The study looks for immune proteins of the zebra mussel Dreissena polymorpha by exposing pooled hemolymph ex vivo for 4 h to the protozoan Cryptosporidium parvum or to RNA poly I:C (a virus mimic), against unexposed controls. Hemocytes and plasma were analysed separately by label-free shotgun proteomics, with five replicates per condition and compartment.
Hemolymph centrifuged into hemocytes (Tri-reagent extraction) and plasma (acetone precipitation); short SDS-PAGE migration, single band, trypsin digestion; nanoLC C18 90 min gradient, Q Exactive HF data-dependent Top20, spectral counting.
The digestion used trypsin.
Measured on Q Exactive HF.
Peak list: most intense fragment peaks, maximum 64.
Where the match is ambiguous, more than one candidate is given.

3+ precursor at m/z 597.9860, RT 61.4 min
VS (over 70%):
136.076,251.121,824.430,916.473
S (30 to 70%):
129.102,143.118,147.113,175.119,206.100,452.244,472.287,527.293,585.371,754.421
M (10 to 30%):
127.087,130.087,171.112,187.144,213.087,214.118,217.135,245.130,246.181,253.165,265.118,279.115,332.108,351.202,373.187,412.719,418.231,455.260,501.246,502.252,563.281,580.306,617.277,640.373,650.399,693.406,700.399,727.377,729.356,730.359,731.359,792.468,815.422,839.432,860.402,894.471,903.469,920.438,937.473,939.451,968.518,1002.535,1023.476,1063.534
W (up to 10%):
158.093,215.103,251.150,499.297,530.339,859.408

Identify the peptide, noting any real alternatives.
1) LRQEINVDPFQTGFK | 0.99

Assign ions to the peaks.
b2-NH3++ at 127.09 | y1-H2O at 129.10 | y1-NH3 at 130.09 | y1 at 147.11 | b2-NH3 at 253.17 | y3 at 351.20 | internal PFQ at 373.19 | y7++ at 412.72 | a4 at 499.30 | b4 at 527.29 | y5-NH3 at 563.28 | y5 at 580.31 | b5 at 640.37 | y6 at 727.38 | b6 at 754.42 | y7 at 824.43 | y8 at 939.45 | b8 at 968.52

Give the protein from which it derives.
RHD domain-containing protein (DPMN_096311, A0A9D4L9H9), residues 184 to 198.

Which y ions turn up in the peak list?
y1, y3, y5, y6, y7 and y8.

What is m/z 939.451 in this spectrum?
The m/z 939.451 peak is y8, meaning the last 8 residues (DPFQTGFK), charge 1+.